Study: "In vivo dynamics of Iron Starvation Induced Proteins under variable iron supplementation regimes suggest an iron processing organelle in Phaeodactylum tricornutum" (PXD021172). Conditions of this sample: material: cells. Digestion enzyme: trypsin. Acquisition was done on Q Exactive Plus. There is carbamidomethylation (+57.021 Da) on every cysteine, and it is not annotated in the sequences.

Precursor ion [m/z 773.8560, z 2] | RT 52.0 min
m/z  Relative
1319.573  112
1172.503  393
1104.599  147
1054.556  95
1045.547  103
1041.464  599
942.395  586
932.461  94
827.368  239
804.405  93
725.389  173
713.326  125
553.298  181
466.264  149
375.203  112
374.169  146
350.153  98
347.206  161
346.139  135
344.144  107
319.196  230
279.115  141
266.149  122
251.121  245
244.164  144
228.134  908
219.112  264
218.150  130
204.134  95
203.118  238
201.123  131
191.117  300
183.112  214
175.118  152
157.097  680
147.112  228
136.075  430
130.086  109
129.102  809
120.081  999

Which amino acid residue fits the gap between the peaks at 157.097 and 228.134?
Here the gap is 71.037, a match for alanine (A) with its residue mass of 71.037.

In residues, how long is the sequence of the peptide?
A total of 14 residues.

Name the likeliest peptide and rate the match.
1. GVAFMVDNCSFTAK (confidence 0.99)

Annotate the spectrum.
147.112 (y1), 218.150 (y2), 319.196 (y3), 466.264 (y4), 553.298 (y5), 713.326 (y6), 827.368 (y7), 942.395 (y8), 1041.464 (y9), 1172.503 (y10), 1319.573 (y11), 157.097 (b2), 228.134 (b3), 375.203 (b4), 130.086 (y1-NH3), 201.123 (y2-NH3), 129.102 (a2), 347.206 (a4), 191.117 (internal-AF-CO), 219.112 (internal-AF), 251.121 (internal-FM-CO), 279.115 (internal-FM), 346.139 (internal-MVD), 350.153 (internal-AFM), 120.081 (F immonium)

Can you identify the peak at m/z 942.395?
m/z 942.395 is labelled y8, which refers to the last 8 residues (DNCSFTAK), charge 1+.

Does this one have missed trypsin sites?
Zero.

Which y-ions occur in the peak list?
y1, y2, y3, y4, y5, y6, y7, y8, y9, y10 and y11.

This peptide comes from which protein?
Ketol-acid reductoisomerase, chloroplastic (PHATRDRAFT_30967, B7GDA6), residues 455 to 468; number of other genes with the same peptide: 1.